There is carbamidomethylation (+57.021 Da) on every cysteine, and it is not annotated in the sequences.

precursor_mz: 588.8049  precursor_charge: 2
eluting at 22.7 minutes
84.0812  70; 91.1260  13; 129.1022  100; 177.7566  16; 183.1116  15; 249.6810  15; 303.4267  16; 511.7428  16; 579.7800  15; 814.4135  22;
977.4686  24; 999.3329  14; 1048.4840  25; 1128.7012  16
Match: KAYYDKFNK (very likely)
Chemical formula: C56H81N13O15
Precursor error: -1.9 ppm
Explained intensity: 61%
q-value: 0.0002
Measured neutral mass: 1175.595 Da
Residues whose order the peaks leave open: K1-A2, Y4-K9
Marked peaks: {"84.0812": "imm K-NH3", "129.1022": "y(1)-H2O", "183.1116": "b(2)-NH3", "814.4135": "y(6)", "977.4686": "y(7)"}

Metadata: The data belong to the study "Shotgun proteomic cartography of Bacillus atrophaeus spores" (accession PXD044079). Sample: Bacillus atrophaeus ATCC 9372. The sample: strain: ATCC 9372; material: spores; extract: SDS-PAGE single band, trypsin digest. Cleavage enzyme: trypsin. Spectra were acquired on Q Exactive HF.